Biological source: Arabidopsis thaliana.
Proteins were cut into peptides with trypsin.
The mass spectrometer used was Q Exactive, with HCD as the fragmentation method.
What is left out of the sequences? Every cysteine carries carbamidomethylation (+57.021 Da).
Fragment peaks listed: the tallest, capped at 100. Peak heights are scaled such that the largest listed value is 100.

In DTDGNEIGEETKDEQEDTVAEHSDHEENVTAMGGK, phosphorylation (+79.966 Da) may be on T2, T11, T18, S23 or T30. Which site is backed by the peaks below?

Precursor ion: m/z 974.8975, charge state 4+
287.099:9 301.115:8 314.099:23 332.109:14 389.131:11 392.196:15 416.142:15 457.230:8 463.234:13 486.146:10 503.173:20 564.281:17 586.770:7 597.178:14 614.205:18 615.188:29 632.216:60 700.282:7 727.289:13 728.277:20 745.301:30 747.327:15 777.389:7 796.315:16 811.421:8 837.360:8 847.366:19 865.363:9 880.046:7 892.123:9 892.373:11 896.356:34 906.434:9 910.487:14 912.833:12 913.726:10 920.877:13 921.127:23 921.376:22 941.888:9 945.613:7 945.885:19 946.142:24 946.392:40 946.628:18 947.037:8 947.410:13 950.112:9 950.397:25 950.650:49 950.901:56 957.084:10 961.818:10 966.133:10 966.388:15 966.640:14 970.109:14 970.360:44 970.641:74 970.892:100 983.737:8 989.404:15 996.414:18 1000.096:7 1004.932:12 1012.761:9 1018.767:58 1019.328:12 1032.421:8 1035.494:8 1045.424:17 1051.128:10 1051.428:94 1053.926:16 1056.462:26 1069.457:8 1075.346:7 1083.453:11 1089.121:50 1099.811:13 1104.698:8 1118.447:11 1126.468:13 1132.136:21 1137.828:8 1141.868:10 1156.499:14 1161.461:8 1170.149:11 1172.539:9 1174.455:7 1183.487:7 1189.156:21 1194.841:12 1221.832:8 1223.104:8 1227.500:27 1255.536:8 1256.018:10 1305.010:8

The modification lies on S23, hence DTDGNEIGEETKDEQEDTVAEHS(ph)DHEENVTAMGGK. The ion evidence from y14^2 at 796.315, y16^2 at 896.356 and y17^2 at 945.885 matches a modified S23 and not a modification on T18. S23 fits y6 at 564.281, y9 at 906.434 and y11 at 1172.539; the alternative, T30, fails to. The observation of y16^2 at 896.356, y17^2 at 945.885 and y18^2 at 996.414 is consistent with S23 and inconsistent with T11.

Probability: 0.99
Fragment assignments: int. DGN = 287.099, int. GNE = 301.115, b3-18 = 314.099, b3 = 332.109, b4 = 389.131, y4 = 392.196, int. DGNE = 416.142, y5 = 463.234, b5-17 = 486.146, b5 = 503.173, y6 = 564.281, y11^2 = 586.770, b6-18 = 614.205, b6-17 = 615.188, b6 = 632.216, b7-18 = 727.289, b7-17 = 728.277, b7 = 745.301, y14-98^2 = 747.327, y8 = 777.389, y14^2 = 796.315, y16-98^2 = 847.366, y32^4 = 892.123, y32^4+i = 892.373, y16^2 = 896.356, y9 = 906.434, y33^4 = 920.877, y33^4+i = 921.127, y33^4+2i = 921.376, y17^2 = 945.885, y34^4 = 946.142, y25^3 = 946.392, p-98^4 = 950.397, p-98^4+i = 950.650, p-98^4+2i = 950.901, p-17^4 = 970.641, p-17^4+i = 970.892, y26^3 = 989.404, y18^2 = 996.414, y19-98^2 = 1004.932, y27^3 = 1032.421, y28^3 = 1051.428, y19^2 = 1053.926, y20-98^2 = 1069.457, y29^3 = 1089.121, y20^2 = 1118.447, y30^3 = 1132.136, b11 = 1161.461, y31^3 = 1170.149, y11 = 1172.539, y32^3 = 1189.156, y33^3 = 1227.500